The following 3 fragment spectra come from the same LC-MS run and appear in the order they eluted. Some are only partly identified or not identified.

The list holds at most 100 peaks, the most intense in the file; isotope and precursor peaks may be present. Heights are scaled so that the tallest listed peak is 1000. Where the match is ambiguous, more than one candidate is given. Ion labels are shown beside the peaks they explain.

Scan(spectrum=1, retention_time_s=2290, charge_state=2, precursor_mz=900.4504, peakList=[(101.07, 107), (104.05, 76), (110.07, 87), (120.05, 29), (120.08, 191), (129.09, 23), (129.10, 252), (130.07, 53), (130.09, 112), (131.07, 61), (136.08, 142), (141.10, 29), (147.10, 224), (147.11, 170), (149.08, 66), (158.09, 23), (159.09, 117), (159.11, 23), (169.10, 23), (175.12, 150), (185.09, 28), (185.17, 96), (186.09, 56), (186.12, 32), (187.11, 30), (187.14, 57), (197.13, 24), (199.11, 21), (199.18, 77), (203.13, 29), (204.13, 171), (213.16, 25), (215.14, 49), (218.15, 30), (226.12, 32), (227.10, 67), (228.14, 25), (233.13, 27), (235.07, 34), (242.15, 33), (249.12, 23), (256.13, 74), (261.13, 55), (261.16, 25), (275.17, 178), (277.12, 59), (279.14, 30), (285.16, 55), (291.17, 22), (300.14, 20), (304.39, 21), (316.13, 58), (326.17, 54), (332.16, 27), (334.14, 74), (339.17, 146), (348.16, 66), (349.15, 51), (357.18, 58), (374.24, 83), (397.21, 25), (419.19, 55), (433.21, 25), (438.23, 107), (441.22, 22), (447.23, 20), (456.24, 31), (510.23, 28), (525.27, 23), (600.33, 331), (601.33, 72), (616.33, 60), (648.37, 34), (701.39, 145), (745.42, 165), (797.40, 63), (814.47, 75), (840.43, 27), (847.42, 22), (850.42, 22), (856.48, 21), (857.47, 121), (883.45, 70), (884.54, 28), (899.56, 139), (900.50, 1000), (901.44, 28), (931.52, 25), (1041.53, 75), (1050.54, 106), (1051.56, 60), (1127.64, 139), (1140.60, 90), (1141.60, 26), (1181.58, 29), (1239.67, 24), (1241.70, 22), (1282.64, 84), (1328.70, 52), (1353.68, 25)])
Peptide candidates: not identified

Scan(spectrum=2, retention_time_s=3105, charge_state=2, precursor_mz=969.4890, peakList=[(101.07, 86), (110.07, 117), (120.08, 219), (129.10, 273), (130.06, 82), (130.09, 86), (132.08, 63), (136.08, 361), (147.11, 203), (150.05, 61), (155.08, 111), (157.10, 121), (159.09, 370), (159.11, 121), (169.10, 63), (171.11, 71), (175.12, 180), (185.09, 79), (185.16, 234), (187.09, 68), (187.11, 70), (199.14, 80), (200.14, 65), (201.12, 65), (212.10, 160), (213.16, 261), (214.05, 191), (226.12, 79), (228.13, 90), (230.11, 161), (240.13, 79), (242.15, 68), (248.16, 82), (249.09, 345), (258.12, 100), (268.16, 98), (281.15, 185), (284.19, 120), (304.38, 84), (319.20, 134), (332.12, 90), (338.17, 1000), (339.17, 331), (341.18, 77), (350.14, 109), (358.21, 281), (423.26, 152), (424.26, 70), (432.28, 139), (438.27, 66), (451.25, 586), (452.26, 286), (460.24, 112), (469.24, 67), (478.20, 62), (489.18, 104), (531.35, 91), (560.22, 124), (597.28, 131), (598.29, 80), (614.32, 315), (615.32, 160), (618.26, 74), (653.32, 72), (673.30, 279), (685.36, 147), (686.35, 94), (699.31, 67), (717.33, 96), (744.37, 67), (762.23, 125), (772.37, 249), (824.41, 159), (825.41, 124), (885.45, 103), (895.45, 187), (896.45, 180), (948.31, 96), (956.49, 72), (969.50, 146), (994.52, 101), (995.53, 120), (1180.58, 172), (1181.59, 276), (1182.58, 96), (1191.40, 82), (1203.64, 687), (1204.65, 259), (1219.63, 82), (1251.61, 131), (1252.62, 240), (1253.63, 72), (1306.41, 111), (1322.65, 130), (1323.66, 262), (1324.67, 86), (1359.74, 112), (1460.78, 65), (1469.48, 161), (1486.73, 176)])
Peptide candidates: not identified

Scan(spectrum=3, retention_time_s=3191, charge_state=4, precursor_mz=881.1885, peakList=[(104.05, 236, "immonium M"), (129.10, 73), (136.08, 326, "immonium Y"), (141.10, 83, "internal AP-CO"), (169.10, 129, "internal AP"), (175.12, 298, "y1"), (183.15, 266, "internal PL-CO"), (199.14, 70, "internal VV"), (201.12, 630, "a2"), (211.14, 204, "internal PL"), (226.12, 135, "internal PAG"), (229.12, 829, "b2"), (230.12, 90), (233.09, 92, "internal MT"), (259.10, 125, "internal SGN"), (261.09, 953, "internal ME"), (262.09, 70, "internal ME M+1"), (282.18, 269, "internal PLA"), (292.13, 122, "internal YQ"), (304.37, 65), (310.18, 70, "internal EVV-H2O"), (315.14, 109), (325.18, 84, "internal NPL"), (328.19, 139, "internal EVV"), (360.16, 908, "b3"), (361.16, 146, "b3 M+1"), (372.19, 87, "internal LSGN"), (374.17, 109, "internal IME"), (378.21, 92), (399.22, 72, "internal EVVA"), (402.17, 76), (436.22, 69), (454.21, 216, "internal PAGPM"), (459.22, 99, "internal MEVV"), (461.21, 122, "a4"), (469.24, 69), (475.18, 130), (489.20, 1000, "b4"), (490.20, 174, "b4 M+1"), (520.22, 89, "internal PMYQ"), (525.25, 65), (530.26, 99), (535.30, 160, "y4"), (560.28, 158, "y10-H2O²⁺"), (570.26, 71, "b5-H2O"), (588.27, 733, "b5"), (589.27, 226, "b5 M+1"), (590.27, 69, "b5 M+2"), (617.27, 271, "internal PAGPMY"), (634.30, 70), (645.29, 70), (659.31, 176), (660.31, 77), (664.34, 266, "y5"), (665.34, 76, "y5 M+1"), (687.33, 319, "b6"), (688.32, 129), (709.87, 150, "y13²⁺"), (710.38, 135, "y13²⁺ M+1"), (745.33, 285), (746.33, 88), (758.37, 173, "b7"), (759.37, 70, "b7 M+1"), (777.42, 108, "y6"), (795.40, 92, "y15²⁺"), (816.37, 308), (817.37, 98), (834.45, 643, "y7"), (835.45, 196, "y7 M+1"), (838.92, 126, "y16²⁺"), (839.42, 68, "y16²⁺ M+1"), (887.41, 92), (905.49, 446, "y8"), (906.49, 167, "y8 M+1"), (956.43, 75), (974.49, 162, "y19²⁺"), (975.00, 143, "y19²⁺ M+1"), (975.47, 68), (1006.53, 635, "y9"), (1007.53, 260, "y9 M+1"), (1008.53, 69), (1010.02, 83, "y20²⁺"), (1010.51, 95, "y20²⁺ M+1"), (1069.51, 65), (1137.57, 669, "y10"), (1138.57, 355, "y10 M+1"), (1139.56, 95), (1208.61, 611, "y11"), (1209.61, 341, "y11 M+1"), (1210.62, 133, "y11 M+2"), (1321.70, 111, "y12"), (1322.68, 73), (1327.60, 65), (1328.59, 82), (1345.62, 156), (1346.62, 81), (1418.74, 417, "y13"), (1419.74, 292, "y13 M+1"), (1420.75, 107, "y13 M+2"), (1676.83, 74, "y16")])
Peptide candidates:
* DIMEVVAPAGPMYQAGTLSGNPLAMTAGIETMKR picked at isotope +1 (prob. 95%)
Intensity explained: 85% | Order not shown by the fragments: D1-I2, P8-Q14, G16-L18, G20-N21, T31-K33

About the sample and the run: The material is from Prorocentrum donghaiense. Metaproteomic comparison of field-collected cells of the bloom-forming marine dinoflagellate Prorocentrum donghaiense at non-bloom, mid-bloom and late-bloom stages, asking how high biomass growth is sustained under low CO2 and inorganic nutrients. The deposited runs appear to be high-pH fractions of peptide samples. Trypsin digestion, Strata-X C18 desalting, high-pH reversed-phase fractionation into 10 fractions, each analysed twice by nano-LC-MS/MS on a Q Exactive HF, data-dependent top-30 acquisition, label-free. Conditions of this sample: material: cells (field phytoplankton); setting: coastal sea, dinoflagellate bloom area; extract: tryptic peptides, high-pH reversed-phase fraction. Digestion protease: trypsin. Which instrument and fragmentation? Q Exactive HF and HCD.